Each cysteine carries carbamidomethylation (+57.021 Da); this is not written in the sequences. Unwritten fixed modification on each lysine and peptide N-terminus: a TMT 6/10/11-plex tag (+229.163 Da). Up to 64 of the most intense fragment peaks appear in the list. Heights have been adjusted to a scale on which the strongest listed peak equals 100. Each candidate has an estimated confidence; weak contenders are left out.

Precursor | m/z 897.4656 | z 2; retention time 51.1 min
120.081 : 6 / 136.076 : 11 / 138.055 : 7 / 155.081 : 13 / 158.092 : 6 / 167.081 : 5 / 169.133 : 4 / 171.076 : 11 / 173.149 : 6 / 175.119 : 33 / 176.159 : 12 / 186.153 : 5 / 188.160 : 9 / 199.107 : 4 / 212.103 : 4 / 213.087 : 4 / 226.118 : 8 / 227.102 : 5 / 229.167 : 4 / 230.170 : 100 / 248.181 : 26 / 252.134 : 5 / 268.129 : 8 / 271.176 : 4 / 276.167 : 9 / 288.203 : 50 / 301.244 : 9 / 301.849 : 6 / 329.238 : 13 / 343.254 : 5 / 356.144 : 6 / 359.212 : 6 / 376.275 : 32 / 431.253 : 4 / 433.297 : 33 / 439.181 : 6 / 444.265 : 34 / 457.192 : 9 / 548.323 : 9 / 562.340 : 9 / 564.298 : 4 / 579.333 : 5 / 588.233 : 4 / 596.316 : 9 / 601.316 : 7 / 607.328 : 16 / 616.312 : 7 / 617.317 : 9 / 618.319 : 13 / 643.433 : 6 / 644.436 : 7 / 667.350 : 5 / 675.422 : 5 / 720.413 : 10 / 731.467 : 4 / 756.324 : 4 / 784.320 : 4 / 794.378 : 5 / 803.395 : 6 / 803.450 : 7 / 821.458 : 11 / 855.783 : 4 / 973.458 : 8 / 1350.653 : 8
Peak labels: 136.08 Y immonium, 158.09 y1-NH3, 175.12 y1, 230.17 cleaved tag, 271.18 y2-NH3, 288.20 y2, 301.24 a1, 329.24 b1, 356.14 internal PEE, 444.27 b2, 457.19 internal TPEE, 579.33 a3, 607.33 b3, 618.32 y5, 720.41 b4, 803.45 b5-H2O, 821.46 b5, 973.46 y8, 1350.65 y11
Interpretation: VDYLTPEETNDLR
Est. probability: 0.90
Modified residues: only the fixed ones
Chemical formula: C75[13C]4H125N18[15N]O28
Monoisotopic mass: 1792.9046 Da
Error: +6.7 ppm
Intensity explained: 49%
Backbone bonds with an ion: 8 of 12
Precursor neutral mass: 1792.917 Da
Cleavage: one end was not made by the enzyme
Order taken from the database: P6-E8, T9-D11

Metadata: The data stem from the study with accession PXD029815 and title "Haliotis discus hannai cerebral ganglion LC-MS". Sample: Haliotis discus hannai. Sample details: run type: fraction series; material: cerebral ganglion; time of day: 00:00 (group D) and 12:00 (group L) mixed in TMT set. Proteins were cut into peptides with trypsin. The instrument in this experiment was LTQ FT; ions were fragmented by HCD.